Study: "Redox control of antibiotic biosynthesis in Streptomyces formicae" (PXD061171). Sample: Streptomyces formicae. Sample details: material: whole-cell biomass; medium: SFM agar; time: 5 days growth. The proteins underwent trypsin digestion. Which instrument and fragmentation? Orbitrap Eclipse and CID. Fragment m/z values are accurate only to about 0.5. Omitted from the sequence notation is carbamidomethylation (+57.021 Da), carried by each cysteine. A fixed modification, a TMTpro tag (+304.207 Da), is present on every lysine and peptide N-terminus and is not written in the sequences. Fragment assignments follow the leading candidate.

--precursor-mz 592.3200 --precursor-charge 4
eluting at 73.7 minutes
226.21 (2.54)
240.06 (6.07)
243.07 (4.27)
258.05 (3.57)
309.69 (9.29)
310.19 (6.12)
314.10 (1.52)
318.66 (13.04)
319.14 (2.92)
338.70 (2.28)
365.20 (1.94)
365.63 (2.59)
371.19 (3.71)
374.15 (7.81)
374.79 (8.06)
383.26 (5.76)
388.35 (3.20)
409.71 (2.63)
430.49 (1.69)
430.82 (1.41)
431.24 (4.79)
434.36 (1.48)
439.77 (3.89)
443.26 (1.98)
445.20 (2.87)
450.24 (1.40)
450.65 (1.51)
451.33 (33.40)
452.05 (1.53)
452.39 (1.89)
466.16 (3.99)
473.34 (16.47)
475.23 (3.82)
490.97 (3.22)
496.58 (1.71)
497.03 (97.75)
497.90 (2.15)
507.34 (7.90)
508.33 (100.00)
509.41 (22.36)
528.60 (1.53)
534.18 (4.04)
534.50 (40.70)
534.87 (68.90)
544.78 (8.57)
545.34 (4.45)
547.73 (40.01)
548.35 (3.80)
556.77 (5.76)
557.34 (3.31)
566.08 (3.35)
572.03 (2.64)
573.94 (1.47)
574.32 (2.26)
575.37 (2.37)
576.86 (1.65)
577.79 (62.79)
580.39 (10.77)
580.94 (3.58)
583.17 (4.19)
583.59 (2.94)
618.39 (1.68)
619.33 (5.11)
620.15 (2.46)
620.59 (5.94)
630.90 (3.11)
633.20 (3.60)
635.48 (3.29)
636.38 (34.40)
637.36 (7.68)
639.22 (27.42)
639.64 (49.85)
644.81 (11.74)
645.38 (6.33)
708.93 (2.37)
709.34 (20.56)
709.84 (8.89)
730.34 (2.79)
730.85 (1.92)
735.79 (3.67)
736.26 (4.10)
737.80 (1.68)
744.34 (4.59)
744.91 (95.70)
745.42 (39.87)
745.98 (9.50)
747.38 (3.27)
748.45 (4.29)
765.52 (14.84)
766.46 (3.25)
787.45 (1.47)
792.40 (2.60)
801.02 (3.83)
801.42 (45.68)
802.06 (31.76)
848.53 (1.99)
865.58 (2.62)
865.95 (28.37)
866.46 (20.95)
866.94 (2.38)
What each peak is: y1 +K 451.33; y2 +G 508.33; y3 +Q 636.38; y3²⁺ 318.66; y4 +E 765.52; y9²⁺ 639.64; b8²⁺ 544.78; b9²⁺ +A 580.39; b10²⁺ +E 644.81; b11²⁺ +E 709.34; b12²⁺ +A 744.91; b13²⁺ +L 801.42; b14²⁺ +E 865.95; y3 iso1 637.36; y4 iso1 766.46
Best hit: HSFAAAQAAEEALEQGK
Reliability: confident
Chemical formula: C91[13C]14H166N24[15N]4O33
Monoisotopic mass: 2365.2523 Da
Mass error: -0.6 ppm
Cleavages seen: 9 of 16
Precursor neutral mass: 2365.251 Da